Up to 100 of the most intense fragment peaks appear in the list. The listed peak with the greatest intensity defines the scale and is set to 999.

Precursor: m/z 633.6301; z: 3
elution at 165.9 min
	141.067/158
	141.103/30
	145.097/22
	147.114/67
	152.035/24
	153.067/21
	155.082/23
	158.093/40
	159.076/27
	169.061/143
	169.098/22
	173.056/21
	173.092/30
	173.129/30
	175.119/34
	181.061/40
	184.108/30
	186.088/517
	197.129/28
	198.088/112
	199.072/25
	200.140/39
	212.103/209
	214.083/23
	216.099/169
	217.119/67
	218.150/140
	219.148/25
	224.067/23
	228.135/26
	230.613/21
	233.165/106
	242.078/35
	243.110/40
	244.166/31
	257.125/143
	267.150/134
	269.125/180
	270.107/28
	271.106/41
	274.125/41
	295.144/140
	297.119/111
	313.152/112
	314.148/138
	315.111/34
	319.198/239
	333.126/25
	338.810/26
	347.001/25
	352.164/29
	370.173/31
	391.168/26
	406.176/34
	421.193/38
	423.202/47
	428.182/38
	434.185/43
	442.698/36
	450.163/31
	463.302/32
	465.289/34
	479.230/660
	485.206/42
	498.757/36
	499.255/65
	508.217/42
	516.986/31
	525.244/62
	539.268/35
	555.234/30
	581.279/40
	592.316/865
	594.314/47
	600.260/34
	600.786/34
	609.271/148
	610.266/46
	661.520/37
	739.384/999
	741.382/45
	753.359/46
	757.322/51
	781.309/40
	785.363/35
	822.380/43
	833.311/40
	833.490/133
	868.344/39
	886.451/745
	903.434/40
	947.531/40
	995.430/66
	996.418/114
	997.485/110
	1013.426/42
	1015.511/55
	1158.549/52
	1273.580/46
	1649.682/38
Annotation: 739.384 -> y6, 592.316 -> y5, 886.451 -> y7, 479.230 -> y4, 186.088 -> b2, 319.198 -> y3, 212.103 -> internal PN, 269.125 -> internal GPN, 216.099 -> internal NT, 609.271 -> b7-NH3, 257.125 -> b3, 169.061 -> b2-NH3, 295.144 -> internal FF, 218.150 -> y2, 314.148 -> b4, 267.150 -> internal FF-CO, 313.152 -> internal PNT, 198.088 -> internal NT-H2O, 297.119 -> b4-NH3, 997.485 -> y8-NH3, 147.114 -> y1, 995.430 -> b11-H2O, 525.244 -> b6, 423.202 -> internal QFF, 1273.580 -> y11, 508.217 -> b6-NH3, 1013.426 -> b11, 274.125 -> internal IC[+57.0215], 781.309 -> b9-NH3, 243.110 -> internal NAG, 158.093 -> a2, 868.344 -> b10-NH3, 200.140 -> y2-H2O, 421.193 -> internal FIC[+57.0215], 428.182 -> internal PNTN[+0.9840], 498.757 -> y8-H2O 2+, 315.111 -> internal C[+57.0215]TA-H2O, 370.173 -> internal GPNT, 184.108 -> internal PN-CO, 173.092 -> internal TA, 333.126 -> internal C[+57.0215]TA, 155.082 -> internal GP, 145.097 -> internal TA-CO, 173.056 -> internal N[+0.9840]G
Candidate: ANAGPNTN[+0.9840]GSQFFIC[+57.0215]TAK (confidence 0.95)
Mods: deamidation on N8 and carbamidomethylation on C15; Chemical formula: C81H123N23O28S; Calculated mass: 1897.8629 Da; Share of listed intensity explained: 75%; Backbone bonds with an ion: 12 of 17; Observed mass: 1897.868 Da; Residues whose order the peaks leave open: A1-N2, P5-N6, N8-Q11

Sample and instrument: The sample was taken from Homo sapiens. Conditions of this sample: strain: U2OS; material: whole cell lysate; method: SILAC (light vs heavy arginine), Q Exactive Top10 DDA. The experiment used HCD for fragmentation.